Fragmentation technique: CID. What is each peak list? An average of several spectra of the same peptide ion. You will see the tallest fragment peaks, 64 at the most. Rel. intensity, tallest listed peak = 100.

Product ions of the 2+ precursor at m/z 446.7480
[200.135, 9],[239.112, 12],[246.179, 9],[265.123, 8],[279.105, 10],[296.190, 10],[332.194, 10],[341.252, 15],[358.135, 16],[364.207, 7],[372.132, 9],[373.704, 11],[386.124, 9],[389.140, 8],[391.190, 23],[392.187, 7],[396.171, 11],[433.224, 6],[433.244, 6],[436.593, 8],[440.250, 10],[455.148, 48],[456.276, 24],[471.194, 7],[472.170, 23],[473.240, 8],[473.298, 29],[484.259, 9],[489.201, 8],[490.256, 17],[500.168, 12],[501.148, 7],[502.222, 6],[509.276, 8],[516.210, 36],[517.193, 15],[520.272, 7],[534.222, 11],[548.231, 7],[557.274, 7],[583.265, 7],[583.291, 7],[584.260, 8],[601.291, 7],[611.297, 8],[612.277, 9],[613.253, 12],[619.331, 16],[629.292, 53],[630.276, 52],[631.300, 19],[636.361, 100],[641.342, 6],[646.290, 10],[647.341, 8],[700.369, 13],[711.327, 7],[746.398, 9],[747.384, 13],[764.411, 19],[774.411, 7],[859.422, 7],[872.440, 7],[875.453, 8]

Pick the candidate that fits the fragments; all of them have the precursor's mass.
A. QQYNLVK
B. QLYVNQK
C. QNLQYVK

It is A, QQYNLVK. Matched b and y ions stand at 6 for A, 2 for B and 4 for C.

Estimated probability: 0.99
Annotation: 246.179 -> y2, 473.298 -> y4, 636.361 -> y5, 764.411 -> y6, 534.222 -> b4, 746.398 -> b6, 341.252 -> y3-H2O, 456.276 -> y4-NH3, 619.331 -> y5-NH3, 747.384 -> y6-NH3, 239.112 -> b2-H2O, 516.210 -> b4-H2O, 517.193 -> b4-NH3, 629.292 -> b5-H2O, 630.276 -> b5-NH3, 392.187 -> a3, 391.190 -> internal-YNL, 490.256 -> internal-YNLV